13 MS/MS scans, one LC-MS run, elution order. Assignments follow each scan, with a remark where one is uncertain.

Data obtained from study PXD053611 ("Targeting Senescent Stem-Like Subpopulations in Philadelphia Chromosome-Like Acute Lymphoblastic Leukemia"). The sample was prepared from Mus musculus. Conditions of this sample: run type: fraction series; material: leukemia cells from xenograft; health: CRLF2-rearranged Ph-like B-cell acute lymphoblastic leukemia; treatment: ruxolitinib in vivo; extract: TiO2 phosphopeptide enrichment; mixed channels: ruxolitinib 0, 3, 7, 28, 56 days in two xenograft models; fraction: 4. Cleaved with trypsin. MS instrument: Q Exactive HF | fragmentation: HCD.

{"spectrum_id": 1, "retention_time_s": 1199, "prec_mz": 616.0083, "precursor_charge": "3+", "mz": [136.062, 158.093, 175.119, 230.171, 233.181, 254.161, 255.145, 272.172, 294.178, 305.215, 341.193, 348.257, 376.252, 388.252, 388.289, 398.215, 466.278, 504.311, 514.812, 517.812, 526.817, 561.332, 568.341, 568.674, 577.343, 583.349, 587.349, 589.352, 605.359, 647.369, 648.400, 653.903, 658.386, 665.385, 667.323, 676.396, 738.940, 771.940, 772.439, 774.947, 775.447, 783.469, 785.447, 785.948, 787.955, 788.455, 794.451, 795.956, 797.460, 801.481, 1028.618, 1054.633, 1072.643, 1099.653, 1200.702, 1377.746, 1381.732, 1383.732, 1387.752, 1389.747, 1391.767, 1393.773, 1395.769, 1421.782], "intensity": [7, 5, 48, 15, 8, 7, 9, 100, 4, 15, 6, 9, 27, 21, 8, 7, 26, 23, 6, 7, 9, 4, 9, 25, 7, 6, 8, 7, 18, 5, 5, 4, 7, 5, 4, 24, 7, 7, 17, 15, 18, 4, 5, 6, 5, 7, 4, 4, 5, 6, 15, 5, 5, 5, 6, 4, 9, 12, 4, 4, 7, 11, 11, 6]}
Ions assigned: 175.12: y1; 272.17: y2; 376.25: b1; 504.31: b2; 605.36: b3; 676.40: b4; 653.90: b7++; 158.09: y1-NH3; 254.16: y2-H2O; 255.15: y2-NH3; 341.19: y3-H3PO4; 1072.64: y7-H3PO4; 587.35: b3-H2O; 658.39: b4-H2O; 738.94: b9-H3PO4++; 348.26: a1; 648.40: a4; 583.35: prec-H3PO4+++; 305.22: intact tag
Peptide candidates:
1. [TMTpro]-AQTAPTK[TMTpro]TS[Phospho]PR (0.90)
Formula: C64[13C]14H135N18[15N]4O26P
Cleavages seen: 7 of 10
Observed mass: 1845.003 Da

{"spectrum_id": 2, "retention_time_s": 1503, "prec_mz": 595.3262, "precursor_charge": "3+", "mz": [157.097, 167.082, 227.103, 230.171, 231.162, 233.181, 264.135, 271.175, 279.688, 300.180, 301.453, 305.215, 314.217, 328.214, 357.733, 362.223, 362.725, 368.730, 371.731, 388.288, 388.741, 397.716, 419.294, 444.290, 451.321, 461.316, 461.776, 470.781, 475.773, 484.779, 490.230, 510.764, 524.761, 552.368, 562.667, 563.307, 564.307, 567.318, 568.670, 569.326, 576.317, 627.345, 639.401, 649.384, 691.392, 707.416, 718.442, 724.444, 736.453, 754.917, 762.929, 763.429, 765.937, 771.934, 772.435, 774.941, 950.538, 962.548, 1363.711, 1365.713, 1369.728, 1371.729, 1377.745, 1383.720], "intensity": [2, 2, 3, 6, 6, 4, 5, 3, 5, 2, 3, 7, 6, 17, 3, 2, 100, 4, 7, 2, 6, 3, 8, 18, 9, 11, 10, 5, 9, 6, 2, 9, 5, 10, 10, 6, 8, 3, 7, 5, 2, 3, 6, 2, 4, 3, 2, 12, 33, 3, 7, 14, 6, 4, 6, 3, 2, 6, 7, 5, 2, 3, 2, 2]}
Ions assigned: none
Peptide candidates: unidentified
Observed mass: 1782.957 Da

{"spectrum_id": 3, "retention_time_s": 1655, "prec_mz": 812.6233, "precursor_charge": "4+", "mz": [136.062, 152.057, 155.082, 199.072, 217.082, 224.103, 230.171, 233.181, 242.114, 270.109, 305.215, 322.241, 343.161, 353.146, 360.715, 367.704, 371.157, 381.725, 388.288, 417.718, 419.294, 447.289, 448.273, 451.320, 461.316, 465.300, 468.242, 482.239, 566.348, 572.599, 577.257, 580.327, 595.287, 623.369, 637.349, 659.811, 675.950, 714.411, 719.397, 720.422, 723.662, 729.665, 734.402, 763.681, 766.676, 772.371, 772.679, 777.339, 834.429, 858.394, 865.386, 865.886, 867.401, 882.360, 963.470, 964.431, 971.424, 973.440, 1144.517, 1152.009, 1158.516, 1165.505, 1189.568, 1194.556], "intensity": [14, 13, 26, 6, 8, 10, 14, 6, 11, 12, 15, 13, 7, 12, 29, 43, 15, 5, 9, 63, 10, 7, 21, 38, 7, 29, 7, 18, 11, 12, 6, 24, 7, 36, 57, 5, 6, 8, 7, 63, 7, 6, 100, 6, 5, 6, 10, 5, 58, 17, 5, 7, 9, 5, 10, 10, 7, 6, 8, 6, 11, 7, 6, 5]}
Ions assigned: none
Peptide candidates: none found
Observed mass: 3246.464 Da

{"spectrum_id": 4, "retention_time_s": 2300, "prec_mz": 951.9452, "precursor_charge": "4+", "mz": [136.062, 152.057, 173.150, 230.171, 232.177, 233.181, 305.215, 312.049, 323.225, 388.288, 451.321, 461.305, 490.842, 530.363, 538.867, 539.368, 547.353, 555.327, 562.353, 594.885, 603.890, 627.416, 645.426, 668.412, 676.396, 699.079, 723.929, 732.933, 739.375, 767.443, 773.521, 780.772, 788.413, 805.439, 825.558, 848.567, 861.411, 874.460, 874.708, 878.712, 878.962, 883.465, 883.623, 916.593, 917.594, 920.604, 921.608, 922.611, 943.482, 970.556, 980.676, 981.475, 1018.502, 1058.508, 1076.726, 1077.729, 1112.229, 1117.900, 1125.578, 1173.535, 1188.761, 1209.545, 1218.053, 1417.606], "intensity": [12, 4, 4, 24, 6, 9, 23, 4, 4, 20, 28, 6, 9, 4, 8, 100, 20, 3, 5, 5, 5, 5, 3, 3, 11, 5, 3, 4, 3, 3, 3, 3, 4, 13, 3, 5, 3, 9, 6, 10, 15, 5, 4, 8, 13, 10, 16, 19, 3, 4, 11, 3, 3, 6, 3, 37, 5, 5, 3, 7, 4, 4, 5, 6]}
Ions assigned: none
Peptide candidates: none found
Observed mass: 3803.752 Da

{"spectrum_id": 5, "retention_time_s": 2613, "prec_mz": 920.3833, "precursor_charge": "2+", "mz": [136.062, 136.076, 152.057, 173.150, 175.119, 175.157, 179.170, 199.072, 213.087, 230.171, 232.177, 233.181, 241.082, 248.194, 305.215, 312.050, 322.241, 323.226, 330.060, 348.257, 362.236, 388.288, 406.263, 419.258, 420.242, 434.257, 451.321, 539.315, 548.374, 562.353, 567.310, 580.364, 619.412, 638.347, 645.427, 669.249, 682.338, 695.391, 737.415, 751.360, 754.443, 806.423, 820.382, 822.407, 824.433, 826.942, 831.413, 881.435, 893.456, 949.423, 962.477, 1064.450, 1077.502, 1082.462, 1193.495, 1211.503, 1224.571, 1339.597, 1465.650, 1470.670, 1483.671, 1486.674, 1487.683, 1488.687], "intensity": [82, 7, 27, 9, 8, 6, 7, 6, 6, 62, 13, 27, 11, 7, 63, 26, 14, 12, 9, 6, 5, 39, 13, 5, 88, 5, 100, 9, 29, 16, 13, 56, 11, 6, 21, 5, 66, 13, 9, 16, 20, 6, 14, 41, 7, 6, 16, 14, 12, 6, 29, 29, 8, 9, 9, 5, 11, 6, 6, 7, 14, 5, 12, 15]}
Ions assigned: none
Peptide candidates: no reliable match
Observed mass: 1838.752 Da

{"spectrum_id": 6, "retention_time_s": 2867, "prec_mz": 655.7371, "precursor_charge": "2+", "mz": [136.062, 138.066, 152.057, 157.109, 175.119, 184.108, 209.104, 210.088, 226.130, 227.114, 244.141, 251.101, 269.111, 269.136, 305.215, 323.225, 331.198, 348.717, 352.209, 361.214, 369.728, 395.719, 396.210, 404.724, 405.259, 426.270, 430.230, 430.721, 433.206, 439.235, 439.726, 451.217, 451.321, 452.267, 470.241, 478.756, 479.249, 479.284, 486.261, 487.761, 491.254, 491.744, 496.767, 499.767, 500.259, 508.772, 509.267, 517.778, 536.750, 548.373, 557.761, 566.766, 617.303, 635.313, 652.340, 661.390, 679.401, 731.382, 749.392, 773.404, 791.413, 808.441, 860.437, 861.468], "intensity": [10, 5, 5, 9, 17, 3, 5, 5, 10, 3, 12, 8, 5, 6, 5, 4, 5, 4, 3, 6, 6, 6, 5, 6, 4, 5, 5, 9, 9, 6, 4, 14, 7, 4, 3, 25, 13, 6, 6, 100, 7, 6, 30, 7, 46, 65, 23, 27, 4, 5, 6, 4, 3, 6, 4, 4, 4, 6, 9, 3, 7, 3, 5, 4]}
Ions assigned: none
Peptide candidates: none found
Observed mass: 1309.460 Da

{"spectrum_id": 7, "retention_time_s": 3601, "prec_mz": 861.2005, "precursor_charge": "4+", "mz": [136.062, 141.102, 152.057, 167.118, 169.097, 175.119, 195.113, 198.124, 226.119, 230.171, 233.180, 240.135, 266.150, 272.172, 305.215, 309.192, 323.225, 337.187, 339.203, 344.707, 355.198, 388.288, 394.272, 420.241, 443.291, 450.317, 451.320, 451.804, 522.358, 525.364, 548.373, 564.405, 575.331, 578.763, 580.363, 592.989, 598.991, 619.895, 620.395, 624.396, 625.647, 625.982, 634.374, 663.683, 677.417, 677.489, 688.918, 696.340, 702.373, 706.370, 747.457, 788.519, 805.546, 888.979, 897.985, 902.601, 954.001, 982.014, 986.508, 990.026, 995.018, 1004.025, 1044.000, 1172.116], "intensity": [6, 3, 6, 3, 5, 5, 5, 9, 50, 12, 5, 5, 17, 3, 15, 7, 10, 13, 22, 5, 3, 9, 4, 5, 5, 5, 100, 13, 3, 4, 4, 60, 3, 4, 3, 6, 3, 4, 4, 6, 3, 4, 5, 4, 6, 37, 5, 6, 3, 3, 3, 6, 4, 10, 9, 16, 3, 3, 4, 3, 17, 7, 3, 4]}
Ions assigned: none
Peptide candidates: unidentified
Observed mass: 3440.773 Da

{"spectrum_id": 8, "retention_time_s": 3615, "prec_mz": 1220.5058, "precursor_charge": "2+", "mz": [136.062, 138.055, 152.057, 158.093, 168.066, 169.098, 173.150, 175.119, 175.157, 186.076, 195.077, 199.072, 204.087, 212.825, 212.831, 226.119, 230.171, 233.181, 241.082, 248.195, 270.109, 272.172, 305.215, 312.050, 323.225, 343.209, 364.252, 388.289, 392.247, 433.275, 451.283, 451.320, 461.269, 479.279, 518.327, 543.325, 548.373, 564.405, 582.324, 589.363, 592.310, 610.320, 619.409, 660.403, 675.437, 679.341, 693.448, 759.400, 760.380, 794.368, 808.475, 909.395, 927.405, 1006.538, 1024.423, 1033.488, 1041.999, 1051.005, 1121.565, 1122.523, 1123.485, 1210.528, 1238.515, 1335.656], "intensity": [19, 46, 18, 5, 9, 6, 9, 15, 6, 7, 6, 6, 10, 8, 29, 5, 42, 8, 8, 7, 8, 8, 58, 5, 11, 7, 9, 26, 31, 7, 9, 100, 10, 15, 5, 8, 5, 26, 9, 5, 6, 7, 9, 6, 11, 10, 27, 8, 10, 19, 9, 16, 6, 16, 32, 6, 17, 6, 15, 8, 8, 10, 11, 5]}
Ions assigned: 451.32: y1; 564.41: y2; 693.45: y3; 808.48: y4; 392.25: b1; 479.28: b2; 610.32: b3; 675.44: y3-H2O; 1006.54: y6-H3PO4; 1121.57: y7-H3PO4; 1335.66: y9-H3PO4; 461.27: b2-H2O; 592.31: b3-H2O; 679.34: b4-H3PO4; 794.37: b5-H3PO4; 909.40: b6-H3PO4; 1024.42: b7-H3PO4; 1123.49: b8-H3PO4; 1238.52: b9-H3PO4; 364.25: a1; 451.28: a2; 582.32: a3; 305.22: intact tag
Peptide candidates:
1. [TMTpro]-SSMS[Phospho]DDDVDS[Phospho]EDELK[TMTpro] (0.99)
Formula: C80[13C]14H154N18[15N]4O46P2S
Cleavages seen: 7 of 14
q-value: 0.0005
Observed mass: 2438.997 Da

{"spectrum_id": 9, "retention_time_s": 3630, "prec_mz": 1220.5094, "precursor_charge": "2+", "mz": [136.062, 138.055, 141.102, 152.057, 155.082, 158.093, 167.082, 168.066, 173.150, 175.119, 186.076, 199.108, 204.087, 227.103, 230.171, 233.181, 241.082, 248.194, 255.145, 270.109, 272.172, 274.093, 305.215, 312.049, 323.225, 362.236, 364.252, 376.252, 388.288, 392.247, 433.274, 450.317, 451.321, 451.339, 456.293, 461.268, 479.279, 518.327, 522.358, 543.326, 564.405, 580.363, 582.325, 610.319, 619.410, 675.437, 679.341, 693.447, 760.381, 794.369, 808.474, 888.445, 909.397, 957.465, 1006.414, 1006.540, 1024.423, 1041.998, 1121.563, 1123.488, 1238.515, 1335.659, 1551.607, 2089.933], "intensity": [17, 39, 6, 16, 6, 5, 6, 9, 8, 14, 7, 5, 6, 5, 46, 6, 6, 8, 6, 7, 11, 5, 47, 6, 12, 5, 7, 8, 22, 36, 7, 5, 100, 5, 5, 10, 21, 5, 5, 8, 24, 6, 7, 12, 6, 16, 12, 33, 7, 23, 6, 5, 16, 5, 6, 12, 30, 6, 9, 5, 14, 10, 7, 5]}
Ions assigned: 451.32: y1; 564.41: y2; 693.45: y3; 808.47: y4; 392.25: b1; 479.28: b2; 610.32: b3; 675.44: y3-H2O; 1006.54: y6-H3PO4; 1121.56: y7-H3PO4; 1335.66: y9-H3PO4; 461.27: b2-H2O; 679.34: b4-H3PO4; 794.37: b5-H3PO4; 909.40: b6-H3PO4; 1024.42: b7-H3PO4; 1123.49: b8-H3PO4; 1238.52: b9-H3PO4; 364.25: a1; 582.33: a3; 305.22: intact tag
Peptide candidates:
1. [TMTpro]-SSMS[Phospho]DDDVDS[Phospho]EDELK[TMTpro] (0.99)
Formula: C80[13C]14H154N18[15N]4O46P2S
Cleavages seen: 7 of 14
Observed mass: 2439.004 Da

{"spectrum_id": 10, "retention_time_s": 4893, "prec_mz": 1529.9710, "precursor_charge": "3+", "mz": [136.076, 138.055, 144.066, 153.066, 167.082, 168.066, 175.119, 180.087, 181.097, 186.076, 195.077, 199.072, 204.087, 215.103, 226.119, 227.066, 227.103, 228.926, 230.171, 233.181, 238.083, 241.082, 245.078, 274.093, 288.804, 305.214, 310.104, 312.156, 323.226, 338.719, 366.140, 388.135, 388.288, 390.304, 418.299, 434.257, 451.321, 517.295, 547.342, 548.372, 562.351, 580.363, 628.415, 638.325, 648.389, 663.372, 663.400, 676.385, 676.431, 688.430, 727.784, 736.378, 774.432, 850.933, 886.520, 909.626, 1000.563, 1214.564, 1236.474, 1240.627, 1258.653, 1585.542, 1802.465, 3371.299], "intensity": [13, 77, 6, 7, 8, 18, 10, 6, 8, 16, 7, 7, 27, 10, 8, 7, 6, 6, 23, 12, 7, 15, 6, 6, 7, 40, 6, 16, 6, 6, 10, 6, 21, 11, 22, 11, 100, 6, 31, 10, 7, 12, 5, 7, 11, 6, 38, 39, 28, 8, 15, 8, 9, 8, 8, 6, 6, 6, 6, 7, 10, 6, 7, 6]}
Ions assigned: none
Peptide candidates: unassigned
Observed mass: 4586.891 Da

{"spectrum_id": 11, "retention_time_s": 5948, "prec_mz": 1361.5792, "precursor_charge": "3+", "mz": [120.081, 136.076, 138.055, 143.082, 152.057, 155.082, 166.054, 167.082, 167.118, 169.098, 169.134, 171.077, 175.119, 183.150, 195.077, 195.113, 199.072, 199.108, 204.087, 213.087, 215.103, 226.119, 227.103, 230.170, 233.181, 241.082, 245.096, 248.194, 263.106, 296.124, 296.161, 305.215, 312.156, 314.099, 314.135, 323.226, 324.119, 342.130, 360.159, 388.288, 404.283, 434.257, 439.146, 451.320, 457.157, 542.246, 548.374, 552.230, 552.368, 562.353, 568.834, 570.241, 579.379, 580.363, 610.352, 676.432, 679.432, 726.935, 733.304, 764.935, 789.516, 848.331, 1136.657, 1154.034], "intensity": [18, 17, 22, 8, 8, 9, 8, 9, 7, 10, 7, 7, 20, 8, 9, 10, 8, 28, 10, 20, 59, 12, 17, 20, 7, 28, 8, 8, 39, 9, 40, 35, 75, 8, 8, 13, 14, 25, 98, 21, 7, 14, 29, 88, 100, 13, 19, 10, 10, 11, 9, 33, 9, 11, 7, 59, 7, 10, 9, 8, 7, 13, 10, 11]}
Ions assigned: none
Peptide candidates: none found
Observed mass: 4081.716 Da

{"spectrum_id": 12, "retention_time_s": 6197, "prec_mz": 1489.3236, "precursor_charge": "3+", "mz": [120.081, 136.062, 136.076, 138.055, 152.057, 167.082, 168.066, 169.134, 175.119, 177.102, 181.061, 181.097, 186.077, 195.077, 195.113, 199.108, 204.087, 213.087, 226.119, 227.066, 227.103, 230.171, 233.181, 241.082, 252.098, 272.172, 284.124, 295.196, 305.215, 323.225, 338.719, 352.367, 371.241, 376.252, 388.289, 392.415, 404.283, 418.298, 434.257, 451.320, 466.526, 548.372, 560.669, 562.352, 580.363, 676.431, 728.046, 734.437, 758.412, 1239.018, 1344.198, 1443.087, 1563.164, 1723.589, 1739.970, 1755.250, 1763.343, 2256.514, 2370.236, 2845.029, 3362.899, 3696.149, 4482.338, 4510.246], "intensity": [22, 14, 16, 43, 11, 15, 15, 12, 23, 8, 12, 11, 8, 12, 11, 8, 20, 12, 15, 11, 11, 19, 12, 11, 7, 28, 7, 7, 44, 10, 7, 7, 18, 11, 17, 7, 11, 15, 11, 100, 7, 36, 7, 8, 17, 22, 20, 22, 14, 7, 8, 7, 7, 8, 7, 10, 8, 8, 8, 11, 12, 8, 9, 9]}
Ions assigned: none
Peptide candidates: unidentified
Observed mass: 4464.949 Da

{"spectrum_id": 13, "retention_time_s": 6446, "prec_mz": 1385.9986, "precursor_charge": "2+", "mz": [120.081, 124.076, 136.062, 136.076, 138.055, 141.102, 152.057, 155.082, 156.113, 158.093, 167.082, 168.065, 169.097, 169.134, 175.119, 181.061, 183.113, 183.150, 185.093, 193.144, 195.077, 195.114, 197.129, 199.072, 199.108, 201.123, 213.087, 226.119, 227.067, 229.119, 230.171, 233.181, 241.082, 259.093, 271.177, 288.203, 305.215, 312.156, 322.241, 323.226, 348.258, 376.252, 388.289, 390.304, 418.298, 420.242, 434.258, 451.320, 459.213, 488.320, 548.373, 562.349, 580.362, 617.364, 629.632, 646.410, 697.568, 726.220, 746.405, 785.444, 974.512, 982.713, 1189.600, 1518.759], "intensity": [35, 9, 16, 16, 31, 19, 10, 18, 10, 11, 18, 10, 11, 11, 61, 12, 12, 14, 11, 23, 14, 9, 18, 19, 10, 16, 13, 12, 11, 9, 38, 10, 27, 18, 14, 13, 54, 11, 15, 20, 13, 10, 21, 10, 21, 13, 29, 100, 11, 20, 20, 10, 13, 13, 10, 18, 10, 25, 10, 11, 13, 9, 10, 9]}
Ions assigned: none
Peptide candidates: unidentified
Observed mass: 2769.983 Da